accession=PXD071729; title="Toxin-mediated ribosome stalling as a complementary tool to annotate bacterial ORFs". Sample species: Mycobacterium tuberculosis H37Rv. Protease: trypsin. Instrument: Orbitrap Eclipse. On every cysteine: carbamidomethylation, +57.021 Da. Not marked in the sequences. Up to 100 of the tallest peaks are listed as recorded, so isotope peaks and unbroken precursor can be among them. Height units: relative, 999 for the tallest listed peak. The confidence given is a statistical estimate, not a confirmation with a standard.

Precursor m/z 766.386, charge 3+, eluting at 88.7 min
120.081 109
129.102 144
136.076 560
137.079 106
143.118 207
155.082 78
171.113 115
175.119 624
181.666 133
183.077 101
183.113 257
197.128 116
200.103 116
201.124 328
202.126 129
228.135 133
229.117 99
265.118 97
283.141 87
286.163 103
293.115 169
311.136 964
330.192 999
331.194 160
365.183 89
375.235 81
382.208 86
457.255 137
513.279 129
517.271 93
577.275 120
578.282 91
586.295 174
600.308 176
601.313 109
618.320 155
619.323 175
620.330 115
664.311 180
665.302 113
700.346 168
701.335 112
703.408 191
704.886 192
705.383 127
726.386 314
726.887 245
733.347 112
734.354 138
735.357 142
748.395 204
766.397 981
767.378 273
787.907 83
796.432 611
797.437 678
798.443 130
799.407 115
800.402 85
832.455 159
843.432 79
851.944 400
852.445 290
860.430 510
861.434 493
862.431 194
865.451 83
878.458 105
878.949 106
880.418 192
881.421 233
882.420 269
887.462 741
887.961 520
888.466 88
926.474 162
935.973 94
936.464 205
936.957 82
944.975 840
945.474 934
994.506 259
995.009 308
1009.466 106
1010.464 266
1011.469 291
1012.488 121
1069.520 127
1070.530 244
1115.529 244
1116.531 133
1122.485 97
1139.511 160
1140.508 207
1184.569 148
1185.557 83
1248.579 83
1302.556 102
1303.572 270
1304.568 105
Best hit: none found